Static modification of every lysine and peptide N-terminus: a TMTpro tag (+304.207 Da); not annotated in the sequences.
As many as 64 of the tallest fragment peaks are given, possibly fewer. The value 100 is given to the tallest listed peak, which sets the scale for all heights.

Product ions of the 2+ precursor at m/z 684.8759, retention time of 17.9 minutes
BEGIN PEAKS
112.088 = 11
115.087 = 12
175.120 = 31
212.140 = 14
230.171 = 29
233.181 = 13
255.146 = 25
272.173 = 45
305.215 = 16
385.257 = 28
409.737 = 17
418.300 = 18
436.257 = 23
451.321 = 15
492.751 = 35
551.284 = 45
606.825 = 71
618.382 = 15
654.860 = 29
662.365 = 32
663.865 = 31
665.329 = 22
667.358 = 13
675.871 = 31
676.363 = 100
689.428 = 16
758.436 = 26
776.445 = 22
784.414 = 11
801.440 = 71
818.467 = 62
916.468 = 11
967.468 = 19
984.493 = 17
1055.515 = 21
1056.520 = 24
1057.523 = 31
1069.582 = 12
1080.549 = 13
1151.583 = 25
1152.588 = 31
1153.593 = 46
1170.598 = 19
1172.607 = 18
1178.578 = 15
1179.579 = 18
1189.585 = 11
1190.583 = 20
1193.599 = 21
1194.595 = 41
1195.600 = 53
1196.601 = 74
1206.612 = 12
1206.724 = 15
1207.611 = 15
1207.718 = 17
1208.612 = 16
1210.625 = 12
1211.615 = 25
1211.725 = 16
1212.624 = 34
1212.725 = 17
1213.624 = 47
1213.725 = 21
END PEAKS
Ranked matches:
- MDNYRIPR - secure
Molecular formula: C53[13C]7H98N16[15N]2O16S; Matched intensity: 36%; Precursor neutral mass: 1367.737 Da; Order taken from the database: Y4-R5
Assignments: imm. R-NH3 = 112.088, y(1) = 175.120, y(2)-NH3 = 255.146, y(2) = 272.173, whole tag = 305.215, y(3) = 385.257, y(6)^2 = 409.737, b(1) = 436.257, b(5)^2 = 492.751, b(2) = 551.284, b(3) = 665.329, precursor-H2O^2 = 675.871, precursor-NH3^2 = 676.363, y(6)-NH3 = 801.440, y(6) = 818.467, y(7)-NH3 = 916.468, b(5)-NH3 = 967.468, b(5) = 984.493, b(6)-NH3 = 1080.549

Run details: Species of origin: Mus musculus. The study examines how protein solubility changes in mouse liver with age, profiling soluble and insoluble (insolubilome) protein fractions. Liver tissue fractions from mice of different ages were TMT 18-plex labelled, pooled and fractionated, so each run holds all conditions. Experimental condition: run type: fraction series; material: liver; fraction: 40. Digestion of the proteins employed trypsin. These are HCD spectra acquired on Orbitrap Exploris 480.